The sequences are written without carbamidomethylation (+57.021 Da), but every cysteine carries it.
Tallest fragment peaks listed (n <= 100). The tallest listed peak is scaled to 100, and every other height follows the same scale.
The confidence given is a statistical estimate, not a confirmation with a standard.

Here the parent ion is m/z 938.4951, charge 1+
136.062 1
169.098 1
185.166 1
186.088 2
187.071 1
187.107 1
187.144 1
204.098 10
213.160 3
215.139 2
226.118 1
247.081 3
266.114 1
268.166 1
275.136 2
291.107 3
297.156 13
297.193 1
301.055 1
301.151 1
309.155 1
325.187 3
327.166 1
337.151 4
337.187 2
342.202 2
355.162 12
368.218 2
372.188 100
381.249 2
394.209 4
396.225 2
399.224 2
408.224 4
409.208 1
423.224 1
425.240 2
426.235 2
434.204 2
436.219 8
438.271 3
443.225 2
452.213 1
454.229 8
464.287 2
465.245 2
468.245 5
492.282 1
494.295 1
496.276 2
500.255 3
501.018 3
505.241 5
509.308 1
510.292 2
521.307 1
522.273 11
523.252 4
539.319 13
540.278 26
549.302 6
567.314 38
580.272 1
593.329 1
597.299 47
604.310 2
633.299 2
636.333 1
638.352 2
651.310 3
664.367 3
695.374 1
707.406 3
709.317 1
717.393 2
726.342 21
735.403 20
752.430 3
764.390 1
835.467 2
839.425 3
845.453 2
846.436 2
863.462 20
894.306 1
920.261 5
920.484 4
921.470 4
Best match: VLEGPAPAQG
Chance of being right: 0.99
Modified residues: none
Elemental formula: C41H67N11O14
Calculated monoisotopic mass: 937.4869 Da
Precursor mass error: +1.0 ppm
Matched intensity: 75%
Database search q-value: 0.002
From protein: Apolipoprotein C-I (APOC1, P02654)
Order taken from the database: none
Fragment matches: 169.098 -> PA internal, 185.166 -> a(2), 186.088 -> y(2)-H2O, 187.071 -> EG internal, 204.098 -> y(2), 213.160 -> b(2), 226.118 -> GPA internal, 275.136 -> y(3), 297.156 -> PAQ internal, 337.187 -> PAPA internal, 342.202 -> b(3), 355.162 -> EGPA internal, 372.188 -> y(4), 399.224 -> b(4), 443.225 -> y(5), 465.245 -> PAPAQ internal, 496.276 -> b(5), 523.252 -> y(6)-NH3, 539.319 -> a(6), 540.278 -> y(6), 549.302 -> b(6)-H2O, 567.314 -> b(6), 580.272 -> y(7)-NH3, 597.299 -> y(7), 664.367 -> b(7), 707.406 -> a(8), 709.317 -> y(8)-NH3, 717.393 -> b(8)-H2O, 726.342 -> y(8), 735.403 -> b(8), 835.467 -> a(9), 839.425 -> y(9), 845.453 -> b(9)-H2O, 846.436 -> b(9)-NH3, 863.462 -> b(9), 920.484 -> precursor-H2O, 921.470 -> precursor-NH3

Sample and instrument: Source organism: Homo sapiens. Experimental condition: strain: A375; material: melanoma cells; extract: MHC class I immunopeptides (mild acid elution); method: Orbitrap Astral, data dependent acquisition. Digestion protocol: none (no protease). Fragmentation by HCD.